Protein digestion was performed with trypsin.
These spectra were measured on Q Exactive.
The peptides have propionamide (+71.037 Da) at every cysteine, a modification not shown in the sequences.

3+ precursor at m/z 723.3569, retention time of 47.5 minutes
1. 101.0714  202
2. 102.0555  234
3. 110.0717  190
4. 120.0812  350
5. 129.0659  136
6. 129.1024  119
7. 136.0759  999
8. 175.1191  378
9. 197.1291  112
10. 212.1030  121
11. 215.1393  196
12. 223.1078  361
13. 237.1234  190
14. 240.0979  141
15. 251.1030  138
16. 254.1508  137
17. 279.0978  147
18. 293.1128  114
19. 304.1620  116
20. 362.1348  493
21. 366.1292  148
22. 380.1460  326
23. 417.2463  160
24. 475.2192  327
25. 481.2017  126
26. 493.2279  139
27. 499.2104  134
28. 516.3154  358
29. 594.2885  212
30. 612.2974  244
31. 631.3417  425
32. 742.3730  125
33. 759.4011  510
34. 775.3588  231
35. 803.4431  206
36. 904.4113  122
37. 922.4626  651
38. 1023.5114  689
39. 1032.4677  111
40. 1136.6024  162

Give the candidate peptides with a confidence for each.
NPDATLYEQLTYQDVLER
Est. probability: 0.99

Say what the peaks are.
175.1191 y1 +R; 304.1620 y2 +E; 417.2463 y3 +L; 516.3154 y4 +V; 631.3417 y5 +D; 759.4011 y6 +Q; 922.4626 y7 +Y; 1023.5114 y8 +T; 1136.6024 y9 +L; 212.1030 b2 +NP; 499.2104 b5 +DAT; 612.2974 b6 +L; 775.3588 b7 +Y; 904.4113 b8 +E; 1032.4677 b9 +Q; 742.3730 y6-17; 481.2017 b5-18; 594.2885 b6-18; 197.1291 int TL-18; 215.1393 int TL; 293.1128 int YE; 101.0714 Q immonium; 102.0555 E immonium; 136.0759 Y immonium

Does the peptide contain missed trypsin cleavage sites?
Missed sites: 0.

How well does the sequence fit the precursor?
The deviation from the calculated m/z of 723.3551 is +2.6 ppm.

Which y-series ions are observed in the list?
y1, y2, y3, y4, y5, y6, y7, y8 and y9.

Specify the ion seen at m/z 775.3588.
That's b7 at m/z 775.3588, in other words the first 7 residues (NPDATLY), charge 1+.